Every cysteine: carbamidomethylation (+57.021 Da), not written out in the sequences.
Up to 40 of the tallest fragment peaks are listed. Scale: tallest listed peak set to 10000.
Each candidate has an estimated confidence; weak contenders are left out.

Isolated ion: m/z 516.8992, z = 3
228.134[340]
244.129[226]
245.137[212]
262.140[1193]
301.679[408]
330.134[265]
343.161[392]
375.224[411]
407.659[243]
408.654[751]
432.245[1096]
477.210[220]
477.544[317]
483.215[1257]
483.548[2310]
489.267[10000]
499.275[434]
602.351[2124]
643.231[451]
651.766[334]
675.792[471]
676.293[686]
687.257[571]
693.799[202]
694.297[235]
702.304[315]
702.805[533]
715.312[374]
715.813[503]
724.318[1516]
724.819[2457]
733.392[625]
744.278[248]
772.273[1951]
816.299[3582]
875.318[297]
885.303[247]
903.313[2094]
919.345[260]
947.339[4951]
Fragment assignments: 262.140 y2; 375.224 y3; 432.245 y4; 489.267 y5; 245.137 y5++; 602.351 y6; 301.679 y6++; 733.392 y7; 687.257 b6; 816.299 b7; 947.339 b8; 244.129 y2-H2O; 919.345 a8; 228.134 IGG internal; 343.161 GGLD internal
Likeliest peptide: VPDSTYEMIGGLDK with an aluminium ion in place of three protons (+23.958 Da) (unlocalised)
Confidence: 0.90
Source protein: 26S proteasome regulatory subunit 8 (PSMC5, P62195); Location: 143-156; Precursor neutral mass: 1547.676 Da

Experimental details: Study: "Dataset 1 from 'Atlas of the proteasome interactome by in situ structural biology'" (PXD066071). Material from Homo sapiens was analysed. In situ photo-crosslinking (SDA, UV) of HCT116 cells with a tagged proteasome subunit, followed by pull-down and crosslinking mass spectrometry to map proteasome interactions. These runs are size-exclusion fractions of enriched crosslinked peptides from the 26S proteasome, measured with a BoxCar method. Recorded for this sample: treatment: in situ SDA crosslinking with UV; fraction: SEC fraction 9. Proteins were digested with trypsin. Run on Orbitrap Eclipse.